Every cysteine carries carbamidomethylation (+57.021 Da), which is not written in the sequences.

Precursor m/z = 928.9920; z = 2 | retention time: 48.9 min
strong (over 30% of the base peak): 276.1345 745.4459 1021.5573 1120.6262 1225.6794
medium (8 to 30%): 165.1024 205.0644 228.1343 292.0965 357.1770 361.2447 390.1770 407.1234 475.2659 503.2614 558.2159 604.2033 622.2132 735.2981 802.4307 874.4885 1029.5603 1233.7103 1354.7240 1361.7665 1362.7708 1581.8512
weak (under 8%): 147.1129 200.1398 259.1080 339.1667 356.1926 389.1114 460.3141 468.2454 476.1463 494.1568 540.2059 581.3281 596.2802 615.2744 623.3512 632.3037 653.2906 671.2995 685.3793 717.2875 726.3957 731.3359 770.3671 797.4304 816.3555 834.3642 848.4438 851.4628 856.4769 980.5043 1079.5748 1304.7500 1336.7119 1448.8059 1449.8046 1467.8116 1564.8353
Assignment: FQNLEPVVQAQIDEVK
Certainty: 90%
Competing matches: nothing close
Modifications: none; Calculated monoisotopic mass: 1855.9680 Da; Precursor mass error: +0.8 ppm; Explained intensity: 39%; Bond coverage: 7 of 15; Protein's organism: Synechocystis sp.; Neutral mass: 1855.969 Da
Peak assignments:
m/z 147.1129: y1
m/z 802.4307: y7
m/z 1029.5603: y9
m/z 1225.6794: y11
m/z 1354.7240: y12
m/z 1467.8116: y13
m/z 1581.8512: y14
m/z 276.1345: b2
m/z 390.1770: b3
m/z 503.2614: b4
m/z 632.3037: b5
m/z 1336.7119: y12-H2O
m/z 1449.8046: y13-H2O
m/z 1564.8353: y14-NH3
m/z 259.1080: b2-NH3
m/z 615.2744: b5-NH3
m/z 475.2659: a4
m/z 339.1667: NLE-H2O internal
m/z 356.1926: QNL internal
m/z 357.1770: NLE internal
m/z 623.3512: PVVQAQ internal
Probably co-isolated: M(ox)GSDSGALVFEPSTVTIK (2+), giving b2 205.0644, b3 292.0965, y3 361.2447, b4 407.1234, y4 460.3141, b5 494.1568, b7 622.2132, b8 735.2981, y7 745.4459, b9 834.3642, y8 874.4885, y9 1021.5573, y10 1120.6262, y11 1233.7103, y12 1304.7500, y13 1361.7665, y14 1448.8059

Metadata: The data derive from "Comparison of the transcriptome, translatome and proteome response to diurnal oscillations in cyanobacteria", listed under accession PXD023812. Sample origin: Synechocystis sp. PCC 6803 substr. GT-I. Bead-beating lysis in 8 M urea/TEAB, DTT/CAA reduction-alkylation, Lys-C then trypsin digestion, C18 Sep-Pak cleanup; nanoLC on 50 cm C18 column, 90 min gradient, Q Exactive HF data-dependent Top 8 acquisition. The sample: strain: PCC 6803 substrain GT-I; material: cells; medium: BG-11; setting: turbidostat photobioreactor, artificial day-night light regime, 7% CO2. The protein sample was treated with trypsin for digestion. Spectra from Q Exactive HF, fragmentation method HCD.